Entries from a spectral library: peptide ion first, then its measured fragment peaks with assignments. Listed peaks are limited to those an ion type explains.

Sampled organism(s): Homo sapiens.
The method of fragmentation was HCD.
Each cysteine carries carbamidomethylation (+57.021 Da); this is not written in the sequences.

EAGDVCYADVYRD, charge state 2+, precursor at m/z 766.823
101.071   14 = int. AG-CO
102.055   31 = a1
129.066   13 = int. AG
133.043   17 = Imm-C(cam)
136.076   100 = Imm-Y
173.055   7 = int. GD
173.092   29 = a2
183.076   30 = b2-H2O
187.072   8 = int. AD
201.087   24 = b2
240.098   9 = b3-H2O
244.093   15 = int. AGD
273.120   15 = y2-NH3
290.146   8 = y2
355.124   58 = b4-H2O
373.136   8 = b4
453.211   23 = y3
454.196   16 = b5-H2O
552.275   59 = y4
667.303   28 = y5
738.341   55 = y6
901.403   63 = y7
1061.433   83 = y8
1160.507   28 = y9
1332.544   16 = y11
Match probability: 0.99

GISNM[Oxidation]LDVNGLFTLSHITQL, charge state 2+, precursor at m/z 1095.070
110.071   22 = Imm-H
120.081   23 = Imm-F
143.117   63 = a2
171.112   21 = b2
225.098   23 = int. SH
230.113   15 = int. TQ
242.149   41 = y2-H2O
262.084   14 = int. NM[Oxidation]
338.180   22 = int. LSH
349.116   24 = int. SNM[Oxidation]
376.151   15 = int. M[Oxidation]LD
455.221   13 = b5-CH4SO
462.199   16 = int. ISNM[Oxidation]
490.191   15 = int. NM[Oxidation]LD
502.198   46 = b5-NH3
519.222   45 = b5
611.353   56 = y5
698.381   67 = y6
730.312   22 = b7-NH3
747.331   13 = b7
846.404   17 = b8
912.509   43 = y8
1059.577   64 = y9
1229.669   22 = y11
1343.734   100 = y12
1442.793   45 = y13
1557.815   50 = y14
Match probability: 0.99